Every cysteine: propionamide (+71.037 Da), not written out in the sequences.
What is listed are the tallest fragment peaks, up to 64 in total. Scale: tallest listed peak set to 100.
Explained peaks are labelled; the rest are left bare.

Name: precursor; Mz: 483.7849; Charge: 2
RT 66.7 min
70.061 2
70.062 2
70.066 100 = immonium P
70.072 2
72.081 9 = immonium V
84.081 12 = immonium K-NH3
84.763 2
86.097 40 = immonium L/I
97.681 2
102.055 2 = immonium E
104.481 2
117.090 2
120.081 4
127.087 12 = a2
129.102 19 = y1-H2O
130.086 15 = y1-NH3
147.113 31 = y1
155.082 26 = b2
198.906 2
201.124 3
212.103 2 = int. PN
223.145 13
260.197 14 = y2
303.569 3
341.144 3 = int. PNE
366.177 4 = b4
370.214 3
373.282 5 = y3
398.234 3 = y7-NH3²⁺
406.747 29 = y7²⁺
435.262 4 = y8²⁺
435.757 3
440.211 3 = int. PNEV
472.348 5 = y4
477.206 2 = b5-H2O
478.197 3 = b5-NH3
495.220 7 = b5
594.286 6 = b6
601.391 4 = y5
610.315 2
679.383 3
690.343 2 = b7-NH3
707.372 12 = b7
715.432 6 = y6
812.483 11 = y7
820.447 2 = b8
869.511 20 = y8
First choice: PGPNEVLLK
Estimated probability: 99%
Elemental formula: C44H75N11O13 | Matched intensity: 89% | From protein: Sorbitol dehydrogenase (SORD, Q58D31) | Location: 29-37 | Organism: Bos taurus | Neutral mass: 965.555 Da | Termini: one end was not made by the enzyme | Order not shown by the fragments: none

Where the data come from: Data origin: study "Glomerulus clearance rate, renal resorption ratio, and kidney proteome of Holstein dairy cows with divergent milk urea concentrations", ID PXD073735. organism=Bos taurus. Sample conditions: strain: German Holstein; material: kidney cortex and medulla; medium: total mixed ration, 15% crude protein. The proteins were cleaved with trypsin. Instrument | Q Exactive HF.